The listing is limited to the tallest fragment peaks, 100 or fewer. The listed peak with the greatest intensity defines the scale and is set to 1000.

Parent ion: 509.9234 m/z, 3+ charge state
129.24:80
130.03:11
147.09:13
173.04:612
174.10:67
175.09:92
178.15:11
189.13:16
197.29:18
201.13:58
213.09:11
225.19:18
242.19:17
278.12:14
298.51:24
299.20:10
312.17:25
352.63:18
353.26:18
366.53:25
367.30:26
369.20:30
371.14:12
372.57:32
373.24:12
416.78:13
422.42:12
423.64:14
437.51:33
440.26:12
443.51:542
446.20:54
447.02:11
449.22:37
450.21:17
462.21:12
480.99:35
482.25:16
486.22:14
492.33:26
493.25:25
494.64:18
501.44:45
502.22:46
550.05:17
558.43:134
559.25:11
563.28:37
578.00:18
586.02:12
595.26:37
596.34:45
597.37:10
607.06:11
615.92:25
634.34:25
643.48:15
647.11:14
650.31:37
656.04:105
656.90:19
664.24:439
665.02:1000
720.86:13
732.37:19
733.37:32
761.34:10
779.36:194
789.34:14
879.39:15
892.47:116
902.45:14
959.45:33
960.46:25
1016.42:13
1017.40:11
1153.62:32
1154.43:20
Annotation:
175.09: y1+
312.17: y2+
449.22: y3+
596.34: y4+
733.37: y5+
367.30: y5++
959.45: y7+
558.43: y8++
615.92: y9++
664.24: y10++
443.51: y10+++
201.13: b2+
656.04: y10-NH3++
173.04: a2+
597.37: y4+ isotope
960.46: y7+ isotope
Plausible peptides: {"SIPDRPEHFHHR": "firm"}
Mods: none
Precursor mass error: -0.5 ppm
Share of listed intensity explained: 46%
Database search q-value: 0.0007
Taxon: Homo sapiens
Neutral mass: 1526.748 Da
Residues the ladder does not order: S1-I2, P6-E7

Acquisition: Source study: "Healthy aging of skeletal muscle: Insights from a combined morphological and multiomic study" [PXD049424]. organism=Homo sapiens. Label-free proteomic profiling of healthy human skeletal muscle biopsies from two groups, to describe molecular differences in muscle under physiological conditions. The proteomes of the two groups were compared as part of a combined morphological, transcriptomic and proteomic study. The sample: material: skeletal muscle biopsy; clinical group: healthy (no neuromuscular disorder); extract: whole tissue protein lysate, tryptic digest. Proteolysis: trypsin. Spectra were recorded on Orbitrap Fusion Lumos using HCD fragmentation. Fragments were measured at unit resolution, so match them within 0.5 m/z.